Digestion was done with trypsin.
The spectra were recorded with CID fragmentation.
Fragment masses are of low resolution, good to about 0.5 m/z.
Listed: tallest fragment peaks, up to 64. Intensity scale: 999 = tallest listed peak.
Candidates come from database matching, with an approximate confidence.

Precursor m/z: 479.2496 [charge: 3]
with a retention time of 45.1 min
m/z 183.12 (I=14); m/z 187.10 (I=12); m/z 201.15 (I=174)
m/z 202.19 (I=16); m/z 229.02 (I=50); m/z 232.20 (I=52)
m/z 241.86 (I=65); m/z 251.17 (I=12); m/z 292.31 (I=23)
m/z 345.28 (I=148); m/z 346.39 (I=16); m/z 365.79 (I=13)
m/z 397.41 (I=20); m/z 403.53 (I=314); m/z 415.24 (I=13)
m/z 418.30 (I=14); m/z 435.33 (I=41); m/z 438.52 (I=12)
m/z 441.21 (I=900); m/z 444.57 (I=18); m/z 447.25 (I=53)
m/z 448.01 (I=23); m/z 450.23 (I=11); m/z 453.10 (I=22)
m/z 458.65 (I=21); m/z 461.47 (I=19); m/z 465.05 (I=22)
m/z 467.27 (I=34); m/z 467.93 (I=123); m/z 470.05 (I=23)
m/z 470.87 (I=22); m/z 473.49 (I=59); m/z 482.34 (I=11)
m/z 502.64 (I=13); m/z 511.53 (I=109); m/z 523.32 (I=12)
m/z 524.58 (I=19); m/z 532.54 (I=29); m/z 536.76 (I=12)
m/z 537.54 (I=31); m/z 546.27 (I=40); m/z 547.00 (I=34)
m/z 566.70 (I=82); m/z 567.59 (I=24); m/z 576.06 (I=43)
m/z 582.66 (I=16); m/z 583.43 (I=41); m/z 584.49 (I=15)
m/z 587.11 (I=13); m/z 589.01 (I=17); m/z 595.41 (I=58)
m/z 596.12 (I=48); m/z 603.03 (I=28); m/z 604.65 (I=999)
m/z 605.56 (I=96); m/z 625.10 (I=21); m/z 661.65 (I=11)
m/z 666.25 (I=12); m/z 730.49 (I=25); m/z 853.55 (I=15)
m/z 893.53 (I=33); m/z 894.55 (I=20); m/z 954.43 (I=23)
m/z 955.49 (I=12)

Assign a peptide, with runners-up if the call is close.
DLGEKYFTHLGR, 0.99

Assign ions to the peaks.
mz,ion
232.20,y2
345.28,y3
241.86,y4++
583.43,y5
292.31,y5++
730.49,y6
893.53,y7
447.25,y7++
511.53,y8++
576.06,y9++
604.65,y10++
403.53,y10+++
441.21,y11+++
229.02,b2
954.43,b8
546.27,b9++
603.03,b10++
595.41,y10-H2O++
201.15,a2
584.49,y5 M+1
894.55,y7 M+1
955.49,b8 M+1